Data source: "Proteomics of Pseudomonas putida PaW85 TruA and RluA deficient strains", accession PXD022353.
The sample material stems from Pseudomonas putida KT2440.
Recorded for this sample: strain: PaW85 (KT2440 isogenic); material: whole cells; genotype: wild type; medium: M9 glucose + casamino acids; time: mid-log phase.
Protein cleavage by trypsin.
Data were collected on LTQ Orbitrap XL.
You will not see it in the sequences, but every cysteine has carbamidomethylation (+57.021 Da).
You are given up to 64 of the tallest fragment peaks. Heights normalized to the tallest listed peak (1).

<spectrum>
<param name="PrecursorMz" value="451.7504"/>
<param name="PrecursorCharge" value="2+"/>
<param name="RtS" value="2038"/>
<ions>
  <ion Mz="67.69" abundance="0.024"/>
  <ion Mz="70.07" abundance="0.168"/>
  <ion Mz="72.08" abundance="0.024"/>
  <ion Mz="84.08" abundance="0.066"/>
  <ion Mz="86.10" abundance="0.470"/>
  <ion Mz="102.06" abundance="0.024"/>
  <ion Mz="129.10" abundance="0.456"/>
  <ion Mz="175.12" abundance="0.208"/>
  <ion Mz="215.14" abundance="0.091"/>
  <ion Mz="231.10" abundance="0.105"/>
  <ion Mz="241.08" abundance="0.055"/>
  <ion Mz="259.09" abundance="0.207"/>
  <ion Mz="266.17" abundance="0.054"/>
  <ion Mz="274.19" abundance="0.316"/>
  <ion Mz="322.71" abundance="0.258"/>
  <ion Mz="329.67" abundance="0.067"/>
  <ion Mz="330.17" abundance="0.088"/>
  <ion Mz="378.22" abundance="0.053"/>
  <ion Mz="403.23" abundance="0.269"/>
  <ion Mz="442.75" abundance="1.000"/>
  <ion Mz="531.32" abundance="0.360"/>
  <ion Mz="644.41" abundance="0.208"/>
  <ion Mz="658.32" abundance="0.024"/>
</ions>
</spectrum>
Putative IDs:
* EEIKEVR: 99%
Mods: none
Calculated mass: 901.4869 Da
Precursor error: -0.7 ppm
Bond coverage: 5 of 6
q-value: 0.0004
Source protein: Elongation factor G 1 (fusA, Q88QN8)
Protein positions: 381-387
Protein's organism: Pseudomonas putida
Peak annotations:
72.08,imm(V)
84.08,imm(K-NH3)
86.10,imm(L/I)
102.06,a1
175.12,y1
231.10,a2
241.08,b2-H2O
259.09,b2
266.17,y4++
274.19,y2
322.71,y5++
378.22,y6-H2O++
403.23,y3
442.75,precursor-H2O++
531.32,y4
644.41,y5